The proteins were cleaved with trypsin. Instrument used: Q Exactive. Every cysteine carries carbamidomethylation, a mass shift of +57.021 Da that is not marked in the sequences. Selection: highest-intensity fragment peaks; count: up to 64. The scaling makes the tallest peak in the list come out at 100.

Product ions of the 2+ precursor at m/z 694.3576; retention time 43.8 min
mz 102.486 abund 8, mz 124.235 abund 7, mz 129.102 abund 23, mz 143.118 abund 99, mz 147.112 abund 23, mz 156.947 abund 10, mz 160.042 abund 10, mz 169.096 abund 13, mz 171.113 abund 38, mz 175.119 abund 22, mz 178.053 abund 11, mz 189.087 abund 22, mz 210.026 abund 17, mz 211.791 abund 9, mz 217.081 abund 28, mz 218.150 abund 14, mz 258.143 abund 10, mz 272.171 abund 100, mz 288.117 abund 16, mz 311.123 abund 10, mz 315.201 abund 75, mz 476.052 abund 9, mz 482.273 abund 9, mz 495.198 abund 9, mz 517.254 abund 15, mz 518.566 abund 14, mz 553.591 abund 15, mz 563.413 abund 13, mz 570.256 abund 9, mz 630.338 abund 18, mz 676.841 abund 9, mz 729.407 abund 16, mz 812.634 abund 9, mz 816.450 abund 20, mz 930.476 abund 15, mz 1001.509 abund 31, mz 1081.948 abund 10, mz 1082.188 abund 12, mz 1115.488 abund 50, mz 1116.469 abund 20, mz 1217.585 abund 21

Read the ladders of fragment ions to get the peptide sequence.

The 2+ precursor at m/z 694.3576 corresponds to a neutral mass of 1386.701 Da.

With water plus a proton (19.018) as the starting point, the y ladder from the C-terminus reads:
y1 147.112: +128.094 = K
y2 218.150: +71.038 = A
y3 315.201: +97.051 = P
y5 517.254: +202.053 = possibly D + S
y6 630.338: +113.084 = L/I
y7 729.407: +99.069 = V
y8 816.450: +87.043 = S
y9 930.476: +114.026 = N
y10 1001.509: +71.033 = A
y12 1217.585: +216.076 = possibly D + T, or E + S
From the last y ion to the intact peptide (MH+): 170.12 = possibly A + V, or G + L/I

b ladder (N-terminus first), start = proton (1.007):
b2 171.113: +170.106 = possibly A + V, or G + L/I
b3 258.143: +87.030 = S

Joining the ladders at b 258.143 and y 1001.509: 129.06 = E

Partial sequence: <gap 170.106>SEANSVL<gap 202.053>PAK. L is written for L/I.

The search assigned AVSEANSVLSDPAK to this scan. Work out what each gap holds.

- AV: calculated 170.106, observed 170.106
- SD: calculated 202.059, observed 202.053
Total: 1386.699 Da calculated, 1386.701 Da from the precursor.

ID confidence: 99%
Matched peaks:
m/z 129.10: y1-18
m/z 143.12: a2
m/z 147.11: y1
m/z 169.10: int(PA)
m/z 171.11: b2
m/z 189.09: int(SE-28)
m/z 217.08: int(SE)
m/z 218.15: y2
m/z 258.14: b3
m/z 288.12: int(SEA)
m/z 315.20: y3
m/z 517.25: y5
m/z 630.34: y6
m/z 729.41: y7
m/z 816.45: y8
m/z 930.48: y9
m/z 1001.51: y10
m/z 1217.59: y12